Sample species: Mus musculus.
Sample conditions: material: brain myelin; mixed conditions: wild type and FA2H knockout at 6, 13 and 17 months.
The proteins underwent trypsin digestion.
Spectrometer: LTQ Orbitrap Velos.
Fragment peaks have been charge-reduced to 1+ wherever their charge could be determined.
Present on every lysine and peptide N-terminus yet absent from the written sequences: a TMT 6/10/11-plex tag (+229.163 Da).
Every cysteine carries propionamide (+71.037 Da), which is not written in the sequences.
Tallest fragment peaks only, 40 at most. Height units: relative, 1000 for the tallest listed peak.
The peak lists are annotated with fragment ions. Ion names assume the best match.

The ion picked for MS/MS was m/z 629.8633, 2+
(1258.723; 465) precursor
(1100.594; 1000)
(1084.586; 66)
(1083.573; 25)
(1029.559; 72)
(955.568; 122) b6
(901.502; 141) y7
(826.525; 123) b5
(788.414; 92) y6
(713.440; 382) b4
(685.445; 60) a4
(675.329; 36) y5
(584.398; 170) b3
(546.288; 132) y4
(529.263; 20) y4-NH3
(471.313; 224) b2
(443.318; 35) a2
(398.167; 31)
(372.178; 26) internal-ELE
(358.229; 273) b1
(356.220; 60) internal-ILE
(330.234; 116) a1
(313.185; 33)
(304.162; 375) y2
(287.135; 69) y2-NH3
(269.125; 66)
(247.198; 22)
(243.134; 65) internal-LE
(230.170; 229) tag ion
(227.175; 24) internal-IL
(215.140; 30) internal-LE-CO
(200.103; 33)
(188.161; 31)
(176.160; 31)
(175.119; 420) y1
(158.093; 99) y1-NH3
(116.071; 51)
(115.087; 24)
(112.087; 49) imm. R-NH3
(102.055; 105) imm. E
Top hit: QILELEER (0.99)
PTMs: only the fixed ones
Calculated monoisotopic mass: 1257.7132 Da
Explained intensity: 73%
Protein's organism: Mus musculus
Precursor neutral mass: 1257.712 Da
Stretches of unproven order: none